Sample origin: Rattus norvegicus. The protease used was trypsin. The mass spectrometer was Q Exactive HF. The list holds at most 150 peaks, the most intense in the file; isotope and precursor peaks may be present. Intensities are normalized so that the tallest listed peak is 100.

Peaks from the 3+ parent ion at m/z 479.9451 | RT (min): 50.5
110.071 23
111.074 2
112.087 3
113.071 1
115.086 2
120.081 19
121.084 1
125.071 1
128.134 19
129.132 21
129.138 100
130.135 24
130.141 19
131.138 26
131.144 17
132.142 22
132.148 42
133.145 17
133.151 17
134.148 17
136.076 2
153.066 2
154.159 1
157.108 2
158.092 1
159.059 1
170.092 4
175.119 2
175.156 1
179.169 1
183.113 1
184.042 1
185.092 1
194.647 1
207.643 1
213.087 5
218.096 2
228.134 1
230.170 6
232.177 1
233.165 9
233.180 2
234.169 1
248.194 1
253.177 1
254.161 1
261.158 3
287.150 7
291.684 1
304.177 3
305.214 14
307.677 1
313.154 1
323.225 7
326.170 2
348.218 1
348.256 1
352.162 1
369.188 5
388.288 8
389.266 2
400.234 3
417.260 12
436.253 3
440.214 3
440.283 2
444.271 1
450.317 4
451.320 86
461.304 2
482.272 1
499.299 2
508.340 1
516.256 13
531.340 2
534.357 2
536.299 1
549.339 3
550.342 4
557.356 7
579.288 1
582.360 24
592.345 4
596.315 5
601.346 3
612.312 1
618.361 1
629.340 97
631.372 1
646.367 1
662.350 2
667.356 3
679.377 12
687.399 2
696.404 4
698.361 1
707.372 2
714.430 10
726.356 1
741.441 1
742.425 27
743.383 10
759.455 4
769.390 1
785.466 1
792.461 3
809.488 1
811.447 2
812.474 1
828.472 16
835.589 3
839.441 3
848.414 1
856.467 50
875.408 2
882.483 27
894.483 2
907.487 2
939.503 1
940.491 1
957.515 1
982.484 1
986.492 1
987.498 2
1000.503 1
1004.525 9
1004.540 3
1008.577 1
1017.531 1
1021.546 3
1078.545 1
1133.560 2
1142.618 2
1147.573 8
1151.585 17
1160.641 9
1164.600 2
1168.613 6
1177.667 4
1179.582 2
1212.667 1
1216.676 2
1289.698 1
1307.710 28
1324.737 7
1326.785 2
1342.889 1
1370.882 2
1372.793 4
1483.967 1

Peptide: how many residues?
Length: 9 residues.

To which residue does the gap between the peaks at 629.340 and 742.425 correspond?
Measured gap 113.085 versus residue mass 113.084: a match to leucine or isoleucine (L/I).

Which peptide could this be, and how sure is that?
* LFRPDLNMK(tmtpro) 0.99

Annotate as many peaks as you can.
tag reporter (129.14); b_5+ (629.34); y_1+ (451.32); b_7+ (856.47); tag reporter (132.15); y_8-NH3+ (1307.71); b_6+ (742.43); tag reporter (131.14); y_2+ (582.36); tag reporter (130.14); tag reporter (132.14); tag reporter (129.13); tag reporter (128.13); F immonium (120.08); tag reporter (130.14); tag reporter (134.15); tag reporter (133.15); tag reporter (131.14); tag reporter (133.15); a_7+ (828.47); cleaved tag (305.21); FRPD internal (516.26); b_3+ (417.26); y_3-NH3+ (679.38); a_6+ (714.43); a_2+ (233.17); y_7-NH3+ (1160.64); y_8+ (1324.74); PD internal (213.09); RPD internal (369.19); y_3+ (696.40); y_7+ (1177.67); FR internal (304.18); R-NH3 immonium (112.09); PDLN internal (440.21); y_4-NH3+ (792.46); b_2+ (261.16); b_7-NH3+ (839.44); a_5+ (601.35); y_6-NH3+ (1004.54); b_3-NH3+ (400.23); PDL internal (326.17); y_5-NH3+ (907.49); a_3+ (389.27); PD-CO internal (185.09); b_5-NH3+ (612.31); RPDL internal (482.27); F immonium 13C (121.08); RP internal (254.16); y_2++ (291.68); LN internal (228.13); y_4+ (809.49); a_2+ 13C (234.17)

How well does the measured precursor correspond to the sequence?
Theoretical m/z 479.9451; mass error 0.0 ppm.

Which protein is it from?
Branched-chain-amino-acid aminotransferase, cytosolic (Bcat1, P54690), residues 135 to 143 (shared; other genes: 1).